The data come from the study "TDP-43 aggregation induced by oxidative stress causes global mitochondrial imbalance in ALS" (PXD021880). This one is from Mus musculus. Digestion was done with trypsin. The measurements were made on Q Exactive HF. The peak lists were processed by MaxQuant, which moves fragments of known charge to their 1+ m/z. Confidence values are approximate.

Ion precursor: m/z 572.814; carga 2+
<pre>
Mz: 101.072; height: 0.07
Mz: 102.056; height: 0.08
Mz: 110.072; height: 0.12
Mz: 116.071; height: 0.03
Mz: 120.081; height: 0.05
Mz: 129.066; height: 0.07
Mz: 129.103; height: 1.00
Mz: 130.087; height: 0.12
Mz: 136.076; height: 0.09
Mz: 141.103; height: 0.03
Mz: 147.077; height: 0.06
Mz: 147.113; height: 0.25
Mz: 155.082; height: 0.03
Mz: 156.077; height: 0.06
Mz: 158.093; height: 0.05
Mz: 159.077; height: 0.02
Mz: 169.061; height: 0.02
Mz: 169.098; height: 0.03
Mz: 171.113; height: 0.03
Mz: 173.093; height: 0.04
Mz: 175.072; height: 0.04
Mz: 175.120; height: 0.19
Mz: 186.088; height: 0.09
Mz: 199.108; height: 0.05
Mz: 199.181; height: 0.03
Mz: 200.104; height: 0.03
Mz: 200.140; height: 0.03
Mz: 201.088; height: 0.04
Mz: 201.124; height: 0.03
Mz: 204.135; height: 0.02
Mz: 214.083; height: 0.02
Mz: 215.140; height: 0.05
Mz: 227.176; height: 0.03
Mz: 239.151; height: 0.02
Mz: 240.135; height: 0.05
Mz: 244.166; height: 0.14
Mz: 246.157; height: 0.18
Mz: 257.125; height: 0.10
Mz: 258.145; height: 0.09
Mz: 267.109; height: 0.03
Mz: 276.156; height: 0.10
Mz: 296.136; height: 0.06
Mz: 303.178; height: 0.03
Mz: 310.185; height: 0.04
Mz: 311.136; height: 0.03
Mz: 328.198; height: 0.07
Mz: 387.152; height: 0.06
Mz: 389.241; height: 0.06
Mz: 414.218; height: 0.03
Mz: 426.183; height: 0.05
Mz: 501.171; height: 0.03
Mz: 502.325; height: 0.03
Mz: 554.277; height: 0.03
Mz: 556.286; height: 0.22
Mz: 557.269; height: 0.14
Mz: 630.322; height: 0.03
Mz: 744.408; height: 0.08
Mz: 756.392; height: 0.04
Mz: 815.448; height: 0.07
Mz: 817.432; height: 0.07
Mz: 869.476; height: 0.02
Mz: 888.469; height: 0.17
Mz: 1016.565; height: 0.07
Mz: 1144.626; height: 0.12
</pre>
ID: GAKAEE(cam)ILEK [doubtful]; or GAKAE(cam)EILEK [doubtful]
Localization is not certain.
Peaks accounted for, assuming the first: 101.072 a2, 102.056 E immonium, 129.066 b2, 129.103 y1-H2O, 130.087 y1-NH3, 147.113 y1, 239.151 b3-H2O, 240.135 b3-NH3, 258.145 y2-H2O, 276.156 y2, 310.185 b4-H2O, 328.198 b4, 387.152 internal-AEE(cam), 389.241 y3, 502.325 y4, 756.392 b7, 817.432 y6, 869.476 b8, 888.469 y7, 1016.565 y8, 1144.626 prec